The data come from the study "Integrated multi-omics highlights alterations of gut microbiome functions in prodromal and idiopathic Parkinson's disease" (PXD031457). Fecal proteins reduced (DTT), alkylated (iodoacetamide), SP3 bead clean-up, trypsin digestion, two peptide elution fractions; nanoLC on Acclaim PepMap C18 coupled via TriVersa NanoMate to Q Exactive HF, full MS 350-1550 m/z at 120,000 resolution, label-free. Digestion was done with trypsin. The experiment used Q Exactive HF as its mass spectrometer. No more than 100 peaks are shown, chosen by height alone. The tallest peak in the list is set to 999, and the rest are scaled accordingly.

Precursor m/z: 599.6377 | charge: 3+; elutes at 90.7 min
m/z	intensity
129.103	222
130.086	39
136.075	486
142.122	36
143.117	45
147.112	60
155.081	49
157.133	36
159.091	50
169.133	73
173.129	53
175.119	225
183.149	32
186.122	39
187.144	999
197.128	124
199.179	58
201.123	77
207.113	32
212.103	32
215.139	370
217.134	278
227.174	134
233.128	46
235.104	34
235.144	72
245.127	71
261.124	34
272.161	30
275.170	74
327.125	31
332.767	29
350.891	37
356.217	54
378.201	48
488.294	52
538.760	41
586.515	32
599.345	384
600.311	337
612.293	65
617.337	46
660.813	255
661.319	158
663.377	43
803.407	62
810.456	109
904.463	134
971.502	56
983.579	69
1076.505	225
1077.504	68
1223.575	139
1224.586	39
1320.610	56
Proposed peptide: TIYVPFGDTWEQGKR
Probability: 0.99
Modifications: none; Calculated mass: 1795.8893 Da; Precursor mass error: +1.1 ppm; Intensity explained: 61%; Backbone bonds with an ion: 10 of 14; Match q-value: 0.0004
Marked peaks:
  175.119 y1 +R
  488.294 y4 +QGK
  617.337 y5 +E
  803.407 y6 +W
  904.463 y7 +T
  1076.505 y9 +GD
  538.760 y9++
  1223.575 y10 +F
  612.293 y10++
  660.813 y11++ +P
  215.139 b2 +TI
  378.201 b3 +Y
  197.128 b2-H2O
  187.144 a2
  186.122 internal-GK
  217.134 internal-PF-CO
  245.127 internal-PF
  136.075 imm(Y)
  159.091 imm(W)
  661.319 y11++ 13C
  1077.504 y9 13C
  1224.586 y10 13C